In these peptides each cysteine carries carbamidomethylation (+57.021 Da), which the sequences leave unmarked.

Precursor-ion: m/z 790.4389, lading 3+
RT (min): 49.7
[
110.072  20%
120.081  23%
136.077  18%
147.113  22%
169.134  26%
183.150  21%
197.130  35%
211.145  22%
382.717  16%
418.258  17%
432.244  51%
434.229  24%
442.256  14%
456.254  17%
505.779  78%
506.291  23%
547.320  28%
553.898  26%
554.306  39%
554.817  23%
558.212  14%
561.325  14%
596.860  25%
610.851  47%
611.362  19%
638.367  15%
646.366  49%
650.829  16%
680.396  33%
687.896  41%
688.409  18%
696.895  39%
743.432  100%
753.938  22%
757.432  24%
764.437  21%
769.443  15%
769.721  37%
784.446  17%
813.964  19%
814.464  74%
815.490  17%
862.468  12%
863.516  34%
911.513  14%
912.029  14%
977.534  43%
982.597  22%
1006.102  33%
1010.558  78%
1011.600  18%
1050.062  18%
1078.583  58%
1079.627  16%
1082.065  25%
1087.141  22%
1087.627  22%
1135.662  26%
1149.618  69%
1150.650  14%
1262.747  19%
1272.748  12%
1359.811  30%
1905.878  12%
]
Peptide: VPYPRIHFPLATYAPVISAEK
Est. probability: 99%
Other candidates: none
Modified residues: none; Elemental formula: C114H173N27O28; Monoisotopic mass: 2368.2943 Da; Precursor error: +0.2 ppm; Intensity explained: 55%; Bonds covered: 12 of 20; Residues the ladder does not order: V1-P2, Y3-H7, V16-I17, S18-E20
Ions assigned: [(147.113, "y1"), (434.229, "y4"), (646.366, "y6"), (743.432, "y7"), (814.464, "y8"), (977.534, "y9"), (1078.583, "y10"), (1149.618, "y11"), (197.130, "b2"), (432.244, "b7(2+)"), (1010.558, "b8"), (505.779, "b8(2+)"), (554.306, "b9(2+)"), (610.851, "b10(2+)"), (696.895, "b12(2+)"), (862.468, "b15(2+)"), (687.896, "b12-H2O(2+)"), (169.134, "a2"), (784.446, "precursor-H2O(3+)"), (183.150, "int PL-CO"), (211.145, "int PL"), (110.072, "Imm-H"), (120.081, "Imm-F"), (136.077, "Imm-Y")]

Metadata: Species sampled: Homo sapiens. The peptide ions were fragmented by HCD.